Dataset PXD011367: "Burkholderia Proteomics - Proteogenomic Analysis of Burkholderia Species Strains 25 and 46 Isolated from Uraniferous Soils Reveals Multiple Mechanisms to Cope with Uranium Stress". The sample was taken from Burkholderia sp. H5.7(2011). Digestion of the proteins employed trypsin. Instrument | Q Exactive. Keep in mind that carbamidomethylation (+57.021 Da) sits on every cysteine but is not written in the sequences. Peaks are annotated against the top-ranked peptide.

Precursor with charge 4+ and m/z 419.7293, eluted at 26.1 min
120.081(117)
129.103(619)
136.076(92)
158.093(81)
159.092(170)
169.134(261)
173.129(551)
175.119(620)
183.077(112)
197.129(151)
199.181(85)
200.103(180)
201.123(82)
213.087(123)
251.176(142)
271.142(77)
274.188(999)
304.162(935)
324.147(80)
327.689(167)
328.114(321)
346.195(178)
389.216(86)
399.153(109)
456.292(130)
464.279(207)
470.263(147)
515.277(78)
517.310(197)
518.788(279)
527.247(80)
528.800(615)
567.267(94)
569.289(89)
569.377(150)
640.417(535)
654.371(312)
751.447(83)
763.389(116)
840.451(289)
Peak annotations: 158.093 (y1-NH3); 159.092 (W immonium); 175.119 (y1); 274.188 (y2); 327.689 (y5 2+); 328.114 (internal-PDD); 346.195 (y8 3+); 389.216 (y3); 399.153 (internal-PDDA); 470.263 (y7 2+); 517.310 (y4); 518.788 (y8 2+); 567.267 (internal-WHKD); 569.289 (b5); 654.371 (y5); 763.389 (internal-PVWHKD); 840.451 (y6)
Call: IKPDDAPVWHKDVR
Confidence in the match: very high, 99%
Runners-up: none
Modifications: none
Elemental formula: C76H118N22O21
Matched intensity: 44%
Order taken from the database: I1-D5